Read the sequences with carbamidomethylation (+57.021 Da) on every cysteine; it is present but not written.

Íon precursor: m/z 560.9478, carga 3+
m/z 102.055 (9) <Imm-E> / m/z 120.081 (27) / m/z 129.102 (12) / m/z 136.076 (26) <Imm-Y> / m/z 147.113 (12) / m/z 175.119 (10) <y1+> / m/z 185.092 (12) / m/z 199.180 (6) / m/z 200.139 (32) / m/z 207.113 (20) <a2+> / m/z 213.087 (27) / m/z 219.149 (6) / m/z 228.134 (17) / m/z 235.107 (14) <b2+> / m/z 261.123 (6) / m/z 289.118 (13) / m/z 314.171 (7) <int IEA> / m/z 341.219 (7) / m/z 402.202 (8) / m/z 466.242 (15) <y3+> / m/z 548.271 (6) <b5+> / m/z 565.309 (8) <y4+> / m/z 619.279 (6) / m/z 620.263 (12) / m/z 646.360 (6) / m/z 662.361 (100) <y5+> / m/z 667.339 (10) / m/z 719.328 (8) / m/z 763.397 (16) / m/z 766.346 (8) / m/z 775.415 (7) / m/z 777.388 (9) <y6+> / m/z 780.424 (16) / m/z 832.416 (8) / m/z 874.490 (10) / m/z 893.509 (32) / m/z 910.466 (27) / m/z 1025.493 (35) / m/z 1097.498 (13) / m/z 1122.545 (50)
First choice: AYIEALNEDPVQYR (99%)
Modifications: none; Calculated monoisotopic mass: 1679.8155 Da; Intensity explained: 33%; Neutral mass: 1679.822 Da; Residues whose order the peaks leave open: A1-Y2, I3-A5, L6-E8, Q12-Y13

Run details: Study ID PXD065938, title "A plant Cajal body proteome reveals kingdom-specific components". In terms of species, the sample is from Nicotiana benthamiana. Sample conditions: material: leaf nuclear fractions and isolated Cajal bodies; extract: fluorescence-activated sorted nuclei and particles, crosslink reversed; method: label-free, Orbitrap Exploris 480, top20 HCD; pooled peak list. The protein sample was treated with trypsin for digestion. The software merged each recognised isotope cluster into one peak at charge 1.